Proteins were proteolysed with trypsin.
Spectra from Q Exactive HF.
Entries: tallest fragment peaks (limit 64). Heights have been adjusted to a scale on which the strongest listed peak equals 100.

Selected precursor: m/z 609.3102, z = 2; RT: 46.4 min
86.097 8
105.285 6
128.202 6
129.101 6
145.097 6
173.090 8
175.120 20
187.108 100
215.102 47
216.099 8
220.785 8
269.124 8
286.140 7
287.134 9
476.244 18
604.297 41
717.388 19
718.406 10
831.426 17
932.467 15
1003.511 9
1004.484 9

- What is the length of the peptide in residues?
  The peptide has 11 residues.

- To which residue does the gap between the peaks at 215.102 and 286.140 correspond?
  The observed gap, 71.038, agrees with the residue mass of alanine (A), 71.037.

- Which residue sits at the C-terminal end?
  R = arginine.

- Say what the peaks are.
  - 187.11: a2
- 215.10: b2
- 604.30: y5
- 175.12: y1
- 717.39: y6
- 476.24: y4
- 831.43: y7
- 932.47: y8
- 1003.51: y9
- 287.13: y2-NH3
- 86.10: L/I immonium
- 216.10: int. TN
- 173.09: int. AT
- 286.14: b3
- 145.10: int. AT-CO

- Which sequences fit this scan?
  DVATNIQTAER
Confidence: very high

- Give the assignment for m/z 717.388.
  m/z 717.388: y6, the last 6 residues (IQTAER), charge 1+.